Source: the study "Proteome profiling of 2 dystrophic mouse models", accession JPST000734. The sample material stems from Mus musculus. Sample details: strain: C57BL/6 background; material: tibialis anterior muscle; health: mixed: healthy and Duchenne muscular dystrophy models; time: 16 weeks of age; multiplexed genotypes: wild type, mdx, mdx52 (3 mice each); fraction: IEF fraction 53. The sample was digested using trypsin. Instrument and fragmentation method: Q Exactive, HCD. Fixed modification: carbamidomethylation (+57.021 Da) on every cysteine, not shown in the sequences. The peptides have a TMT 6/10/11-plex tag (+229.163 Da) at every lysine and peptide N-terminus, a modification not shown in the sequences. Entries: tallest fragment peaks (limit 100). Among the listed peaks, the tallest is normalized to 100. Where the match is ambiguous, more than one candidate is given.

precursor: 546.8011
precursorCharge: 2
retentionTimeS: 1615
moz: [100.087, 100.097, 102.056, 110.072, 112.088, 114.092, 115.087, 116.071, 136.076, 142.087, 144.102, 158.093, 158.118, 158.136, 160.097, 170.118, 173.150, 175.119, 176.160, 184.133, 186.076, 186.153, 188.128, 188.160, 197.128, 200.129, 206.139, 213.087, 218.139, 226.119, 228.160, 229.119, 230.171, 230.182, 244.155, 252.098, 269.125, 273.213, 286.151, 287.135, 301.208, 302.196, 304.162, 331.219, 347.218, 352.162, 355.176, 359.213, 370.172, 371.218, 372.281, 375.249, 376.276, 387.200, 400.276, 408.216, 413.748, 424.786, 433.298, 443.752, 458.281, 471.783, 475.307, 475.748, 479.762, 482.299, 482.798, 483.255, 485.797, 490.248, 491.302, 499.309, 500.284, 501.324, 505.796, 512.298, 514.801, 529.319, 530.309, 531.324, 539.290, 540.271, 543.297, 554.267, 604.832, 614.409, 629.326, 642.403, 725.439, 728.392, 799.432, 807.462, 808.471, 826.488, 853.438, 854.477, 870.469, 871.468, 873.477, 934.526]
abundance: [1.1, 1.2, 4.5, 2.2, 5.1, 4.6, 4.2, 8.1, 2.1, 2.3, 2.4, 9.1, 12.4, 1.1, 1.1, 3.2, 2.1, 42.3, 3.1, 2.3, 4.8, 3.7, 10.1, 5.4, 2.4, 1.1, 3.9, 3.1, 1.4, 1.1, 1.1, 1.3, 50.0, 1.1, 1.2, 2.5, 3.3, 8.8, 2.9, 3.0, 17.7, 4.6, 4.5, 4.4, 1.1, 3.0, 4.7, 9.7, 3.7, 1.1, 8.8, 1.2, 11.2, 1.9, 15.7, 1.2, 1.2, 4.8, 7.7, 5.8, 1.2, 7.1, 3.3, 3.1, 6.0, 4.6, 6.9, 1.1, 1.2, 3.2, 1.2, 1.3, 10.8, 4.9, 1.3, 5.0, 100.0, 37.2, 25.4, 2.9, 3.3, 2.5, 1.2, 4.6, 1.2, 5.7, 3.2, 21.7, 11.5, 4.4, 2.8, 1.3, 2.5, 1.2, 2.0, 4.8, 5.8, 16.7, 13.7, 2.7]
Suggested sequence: AVELM(ox)ER
ID confidence: 98%
Mods: oxidation on M5 | Elemental formula: C43[13C]4H82N11[15N]O15S | Calculated mass: 1091.5848 Da | Cleavages seen: 6 of 6 | Species: Mus musculus | Measured neutral mass: 1091.588 Da | Stretches of unproven order: none
Fragment ions:
- 175.119: y1 +R
- 304.162: y2 +E
- 301.208: b1 +A
- 400.276: b2 +V
- 529.319: b3 +E
- 642.403: b4 +L
- 158.093: y1-NH3
- 286.151: y2-H2O
- 287.135: y2-NH3
- 387.200: y3-CH4SO
- 500.284: y4-CH4SO
- 629.326: y5-CH4SO
- 728.392: y6-CH4SO
- 725.439: b5-CH4SO
- 273.213: a1
- 372.281: a2
- 501.324: a3
- 614.409: a4
- 514.801: parent-CH4SO(2+)
- 102.056: imm(E)
- 112.088: imm(R-NH3)
- 230.171: tag ion